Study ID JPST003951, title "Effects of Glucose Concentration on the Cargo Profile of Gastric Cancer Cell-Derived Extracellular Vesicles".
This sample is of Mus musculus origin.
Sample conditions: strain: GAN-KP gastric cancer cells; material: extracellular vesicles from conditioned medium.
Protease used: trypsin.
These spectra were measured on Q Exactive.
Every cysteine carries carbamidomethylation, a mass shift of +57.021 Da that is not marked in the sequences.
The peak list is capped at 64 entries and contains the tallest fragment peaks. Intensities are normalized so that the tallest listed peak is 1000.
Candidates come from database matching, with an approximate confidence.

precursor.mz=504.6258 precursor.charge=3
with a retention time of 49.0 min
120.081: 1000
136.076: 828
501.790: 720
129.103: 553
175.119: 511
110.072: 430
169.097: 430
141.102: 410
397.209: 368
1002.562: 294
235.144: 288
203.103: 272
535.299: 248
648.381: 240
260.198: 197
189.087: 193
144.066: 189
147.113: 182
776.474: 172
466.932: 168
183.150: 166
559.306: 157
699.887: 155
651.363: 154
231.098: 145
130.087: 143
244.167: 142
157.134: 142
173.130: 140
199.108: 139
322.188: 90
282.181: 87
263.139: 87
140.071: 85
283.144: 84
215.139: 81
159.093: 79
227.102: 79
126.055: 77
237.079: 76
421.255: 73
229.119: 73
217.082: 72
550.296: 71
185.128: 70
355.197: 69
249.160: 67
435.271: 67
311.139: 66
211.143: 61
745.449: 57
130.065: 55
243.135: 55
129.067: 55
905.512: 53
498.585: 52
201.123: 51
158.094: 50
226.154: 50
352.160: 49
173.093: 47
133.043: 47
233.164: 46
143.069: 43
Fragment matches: 175.119 y1 | 322.188 y2 | 421.255 y3 | 535.299 y4 | 648.381 y5 | 776.474 y6 | 905.512 y7 | 1002.562 y8 | 501.790 y8^2 | 559.306 y9^2 | 651.363 y11^2 | 699.887 y12^2 | 466.932 y12^3 | 211.143 b2 | 282.181 b3 | 158.094 y1-NH3 | 550.296 y9-H2O^2 | 183.150 a2 | 355.197 int PEK | 397.209 int PALD | 120.081 imm. F
Interpretation: IPALDPEKLNVFR
Certainty: 0.99
Other possibilities: none close
Elemental formula: C70H114N18O19
Mass error: +3.2 ppm
Share of listed intensity explained: 43%
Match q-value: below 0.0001
Organism: Mus musculus
Precursor neutral mass: 1510.856 Da
Order taken from the database: none